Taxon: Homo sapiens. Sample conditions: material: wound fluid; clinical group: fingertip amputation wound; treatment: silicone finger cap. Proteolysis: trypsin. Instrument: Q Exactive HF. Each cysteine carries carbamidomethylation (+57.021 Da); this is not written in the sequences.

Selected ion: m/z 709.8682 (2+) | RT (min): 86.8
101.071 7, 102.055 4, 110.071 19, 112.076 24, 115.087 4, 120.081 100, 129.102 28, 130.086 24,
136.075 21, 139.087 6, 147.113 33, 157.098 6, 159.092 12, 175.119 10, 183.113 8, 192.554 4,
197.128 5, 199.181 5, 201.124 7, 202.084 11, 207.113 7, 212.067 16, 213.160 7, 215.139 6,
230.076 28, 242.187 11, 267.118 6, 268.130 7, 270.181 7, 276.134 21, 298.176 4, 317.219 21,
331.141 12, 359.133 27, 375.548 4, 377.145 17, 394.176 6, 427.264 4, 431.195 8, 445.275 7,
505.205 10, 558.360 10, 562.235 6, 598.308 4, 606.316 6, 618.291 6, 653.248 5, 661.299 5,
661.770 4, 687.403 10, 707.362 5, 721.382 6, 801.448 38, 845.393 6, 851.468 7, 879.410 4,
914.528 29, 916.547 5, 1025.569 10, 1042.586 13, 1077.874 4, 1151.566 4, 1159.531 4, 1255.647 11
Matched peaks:
mz,ion
147.113,y(1) +K
317.219,y(3) +GL
445.275,y(4) +Q
558.360,y(5) +L
687.403,y(6) +E
801.448,y(7) +N
914.528,y(8) +L
1042.586,y(9) +Q
230.076,b(3) +(fo)-GGS
377.145,b(4) +F
505.205,b(5) +Q
618.291,b(6) +L
1159.531,b(11)
129.102,y(1)-H2O
130.086,y(1)-NH3
242.187,y(2)-H2O
427.264,y(4)-H2O
1025.569,y(9)-NH3
212.067,b(3)-H2O
359.133,b(4)-H2O
202.084,a(3)
276.134,FQ internal
101.071,imm(Q)
102.055,imm(E)
120.081,imm(F)
Candidate peptides:
1. (fo)-GGSFQLNELQGLK, probability 0.75
2. GGS(fo)FQLNELQGLK, probability 0.10
The peaks do not settle the modification site.
Protein match: Lactotransferrin (LTF, P02788)
Position in protein: 120-132